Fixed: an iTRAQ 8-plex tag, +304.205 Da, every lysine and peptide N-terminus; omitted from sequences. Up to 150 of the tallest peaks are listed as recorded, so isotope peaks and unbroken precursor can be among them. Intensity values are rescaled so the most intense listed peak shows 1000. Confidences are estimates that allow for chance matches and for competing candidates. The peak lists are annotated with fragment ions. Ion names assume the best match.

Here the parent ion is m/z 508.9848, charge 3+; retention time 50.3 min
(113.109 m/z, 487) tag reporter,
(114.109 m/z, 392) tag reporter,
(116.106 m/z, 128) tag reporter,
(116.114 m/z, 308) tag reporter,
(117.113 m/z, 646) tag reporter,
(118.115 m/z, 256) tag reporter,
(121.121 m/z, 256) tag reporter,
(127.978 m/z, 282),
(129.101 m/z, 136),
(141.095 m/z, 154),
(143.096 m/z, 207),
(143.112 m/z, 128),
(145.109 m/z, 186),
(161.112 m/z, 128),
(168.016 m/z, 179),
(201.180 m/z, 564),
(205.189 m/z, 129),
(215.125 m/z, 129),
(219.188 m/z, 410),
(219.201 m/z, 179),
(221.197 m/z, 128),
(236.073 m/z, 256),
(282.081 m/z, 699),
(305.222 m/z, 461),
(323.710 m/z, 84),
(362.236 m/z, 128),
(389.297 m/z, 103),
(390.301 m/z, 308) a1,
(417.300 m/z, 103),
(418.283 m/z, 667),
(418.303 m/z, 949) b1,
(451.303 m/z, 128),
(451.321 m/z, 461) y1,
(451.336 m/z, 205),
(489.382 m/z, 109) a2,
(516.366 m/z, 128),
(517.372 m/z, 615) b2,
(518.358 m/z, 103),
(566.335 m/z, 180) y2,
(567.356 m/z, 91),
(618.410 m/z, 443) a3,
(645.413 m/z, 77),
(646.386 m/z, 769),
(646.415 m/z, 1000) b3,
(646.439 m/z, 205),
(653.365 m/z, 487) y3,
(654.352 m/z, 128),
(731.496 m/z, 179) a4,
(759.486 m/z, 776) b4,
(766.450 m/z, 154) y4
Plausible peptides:
- IVELLSDK - high
Modifications: only the fixed ones
Formula: C55[13C]14H121N15[15N]2O20
Calculated monoisotopic mass: 1523.9384 Da
Error: -3.8 ppm
Share of listed intensity explained: 53%
Cleavages seen: 7 of 7
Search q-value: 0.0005
Protein: Pyridoxal 5'-phosphate synthase subunit PdxT (pdxT, A0A097QR94)
Residues: 147-154
Protein's organism: Thermococcus eurythermalis
Neutral mass: 1523.933 Da

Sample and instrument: The material is from Thermococcus eurythermalis. The proteome of the piezophilic hyperthermophilic archaeon Thermococcus eurythermalis A501 was profiled to study cross-stress adaptation. This dataset covers pH adaptation: cells grown at low pH (pH 4) or high pH (pH 9), compared with optimal conditions (85°C, pH 7, 2.3% NaCl), with four replicate cultures per condition quantified by 8-plex iTRAQ. Sample conditions: strain: A501; material: cells; medium: Thermococcales rich medium; time: mid-exponential phase; mixed conditions: pH 4, pH 7 (control), pH 9; genome: CP008887-CP008888. Digestion of the proteins employed trypsin. Data were collected on TripleTOF 5600.